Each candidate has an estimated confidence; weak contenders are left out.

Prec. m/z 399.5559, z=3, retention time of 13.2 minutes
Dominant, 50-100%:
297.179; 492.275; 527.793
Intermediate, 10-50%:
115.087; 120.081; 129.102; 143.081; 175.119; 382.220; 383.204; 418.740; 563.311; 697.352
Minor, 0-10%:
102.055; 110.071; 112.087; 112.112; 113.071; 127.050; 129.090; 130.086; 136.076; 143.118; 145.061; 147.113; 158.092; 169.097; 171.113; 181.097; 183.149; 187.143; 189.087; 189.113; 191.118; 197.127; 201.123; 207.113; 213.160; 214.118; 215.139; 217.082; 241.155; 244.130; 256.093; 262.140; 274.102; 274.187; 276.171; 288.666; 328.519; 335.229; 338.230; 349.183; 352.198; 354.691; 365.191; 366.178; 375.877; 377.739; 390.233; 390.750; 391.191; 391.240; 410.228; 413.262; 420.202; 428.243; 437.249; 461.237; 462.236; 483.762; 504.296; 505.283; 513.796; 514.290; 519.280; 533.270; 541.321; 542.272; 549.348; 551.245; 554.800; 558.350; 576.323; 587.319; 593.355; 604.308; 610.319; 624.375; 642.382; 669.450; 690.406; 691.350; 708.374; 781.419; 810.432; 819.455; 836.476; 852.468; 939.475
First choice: AAAFKDYRVR [99%]
Chemical formula: C54H85N17O14 | Error: -0.3 ppm | Bonds covered: 8 of 9 | Protein: Thioredoxin domain-containing protein (Amuc_1635, B2UM11) | Residues: 317-326 | Taxon: Akkermansia muciniphila | Residues whose order the peaks leave open: Y7-R8
Fragment matches:
mz,ion
112.087,imm(R-NH3)
115.087,a2
120.081,imm(F)
136.076,imm(Y)
143.081,b2
158.092,y1-NH3
175.119,y1
214.118,b3
244.130,int(KD)
274.187,y2
276.171,int(FK)
288.666,y4-NH3++
297.179,y4++
328.519,y7+++
352.198,y8+++
354.691,y5++
375.877,y9+++
410.228,y6-NH3++
413.262,y3-NH3
418.740,y6++
462.236,b8++
483.762,y7-NH3++
492.275,y7++
519.280,y8-NH3++
527.793,y8++
554.800,y9-NH3++
563.311,y9++
576.323,y4-NH3
593.355,y4
604.308,b6
691.350,y5-NH3
708.374,y5
836.476,y6
Probable co-eluting peptide: LGSELSGYKDK/3 at m/z 399.54, with y1 147.113, b2 171.113, y2 262.140, y3 390.233, y5 610.319, y6 697.352, y7 810.432, y8 939.475

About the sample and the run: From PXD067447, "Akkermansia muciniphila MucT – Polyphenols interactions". Source species: Akkermansia muciniphila ATCC BAA-835. Conditions of this sample: strain: MucT (ATCC BAA-835); material: cells; medium: basal medium; treatment: vehicle control; time: 12 h. The protease here was trypsin. Instrument: Orbitrap Exploris 480, HCD.